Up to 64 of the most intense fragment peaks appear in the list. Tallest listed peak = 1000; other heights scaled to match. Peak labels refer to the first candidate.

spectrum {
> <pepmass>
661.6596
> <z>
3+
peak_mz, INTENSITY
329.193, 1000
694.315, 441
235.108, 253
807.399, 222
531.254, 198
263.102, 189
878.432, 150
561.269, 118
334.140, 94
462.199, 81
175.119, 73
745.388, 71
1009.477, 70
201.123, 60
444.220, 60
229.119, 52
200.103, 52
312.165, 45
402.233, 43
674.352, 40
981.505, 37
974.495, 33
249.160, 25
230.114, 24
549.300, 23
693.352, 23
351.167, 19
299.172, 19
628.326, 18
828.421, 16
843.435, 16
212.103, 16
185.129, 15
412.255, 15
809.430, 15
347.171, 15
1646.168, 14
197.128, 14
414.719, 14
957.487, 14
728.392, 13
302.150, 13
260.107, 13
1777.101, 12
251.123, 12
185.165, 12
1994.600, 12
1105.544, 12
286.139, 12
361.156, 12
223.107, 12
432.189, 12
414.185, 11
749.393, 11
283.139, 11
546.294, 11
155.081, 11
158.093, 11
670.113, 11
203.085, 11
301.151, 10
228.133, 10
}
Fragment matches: 175.119 [y1 +R] | 329.193 [y3 +PG] | 444.220 [y4 +D] | 531.254 [y5 +S] | 694.315 [y6 +Y] | 807.399 [y7 +L] | 878.432 [y8 +A] | 1009.477 [y9 +M] | 263.102 [b2 +DF] | 334.140 [b3 +A] | 462.199 [b4 +Q] | 561.269 [b5 +V] | 674.352 [b6 +L] | 745.388 [b7 +A] | 974.495 [b9 +TQ] | 1105.544 [b10 +M] | 158.093 [y1-NH3] | 312.165 [y3-NH3] | 828.421 [b8-H2O] | 235.108 [a2] | 155.081 [int PG] | 185.129 [int LA] | 200.103 [int AQ] | 203.085 [int MA] | 212.103 [int TQ-H2O] | 228.133 [int QV] | 230.114 [int TQ] | 260.107 [int QM] | 283.139 [int ATQ-H2O] | 299.172 [int AQV] | 301.151 [int ATQ] | 347.171 [int FAQ] | 361.156 [int TQM] | 412.255 [int AQVL] | 432.189 [int ATQM]
Sequence: DFAQVLATQMALYSDPGR (confidence 99%)
Calculated monoisotopic mass: 1981.9568 Da
Cleavages seen: 14 of 17
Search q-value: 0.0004
Taxon: Nematostella vectensis
Residues whose order the peaks leave open: D1-F2, T8-Q9, P16-G17

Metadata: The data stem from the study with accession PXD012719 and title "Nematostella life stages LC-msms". The biological source of the sample is Nematostella vectensis. The protease here was trypsin. Instrument of acquisition: Q Exactive. Note that fragments of known charge are reported as if singly charged.